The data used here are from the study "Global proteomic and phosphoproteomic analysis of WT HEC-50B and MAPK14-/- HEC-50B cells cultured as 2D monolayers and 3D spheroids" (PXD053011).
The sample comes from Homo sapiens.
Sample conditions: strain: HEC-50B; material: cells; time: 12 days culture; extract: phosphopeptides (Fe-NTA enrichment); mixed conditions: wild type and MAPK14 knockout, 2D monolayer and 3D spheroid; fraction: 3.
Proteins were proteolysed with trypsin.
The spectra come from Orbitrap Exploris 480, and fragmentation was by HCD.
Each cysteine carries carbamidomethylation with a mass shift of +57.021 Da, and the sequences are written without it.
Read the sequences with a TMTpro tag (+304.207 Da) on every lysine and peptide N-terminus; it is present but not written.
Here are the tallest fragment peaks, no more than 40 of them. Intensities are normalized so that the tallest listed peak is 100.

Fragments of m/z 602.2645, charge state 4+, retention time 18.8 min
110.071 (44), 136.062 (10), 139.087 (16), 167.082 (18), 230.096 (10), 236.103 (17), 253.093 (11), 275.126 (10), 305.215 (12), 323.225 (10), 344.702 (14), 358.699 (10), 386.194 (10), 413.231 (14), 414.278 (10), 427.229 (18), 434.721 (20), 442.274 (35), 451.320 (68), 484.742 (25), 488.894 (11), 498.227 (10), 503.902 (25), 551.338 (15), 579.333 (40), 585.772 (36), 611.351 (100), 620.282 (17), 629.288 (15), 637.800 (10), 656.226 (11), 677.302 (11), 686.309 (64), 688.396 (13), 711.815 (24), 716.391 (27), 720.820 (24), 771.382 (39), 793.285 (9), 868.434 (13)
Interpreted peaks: 611.35 is y2; 451.32 is y1; 686.31 is b9(2+); 110.07 is imm H; 579.33 is b2; 771.38 is y3; 585.77 is b7(2+); 442.27 is b1; 716.39 is b3; 484.74 is b5(2+); 720.82 is b10-98(2+); 434.72 is y4(2+); 427.23 is b4(2+); 620.28 is b8-18(2+); 629.29 is b8(2+); 551.34 is a2; 868.43 is y4; 688.40 is a3; 305.22 is tag ion; 253.09 is int HD; 677.30 is b9-18(2+); 414.28 is a1; 386.19 is y3(2+); 358.70 is b3(2+); 275.13 is int HH
Top hit: HHHHDSDSNS[+79.9663]PCCK
Confidence: fair
Other contenders: HHHHDSDS[+79.9663]NSPCCK, speculative
The site of the modification is ambiguous.
Protein: Multiple myeloma tumor-associated protein 2 (MMTAG2, Q9BU76)
Location: 226-239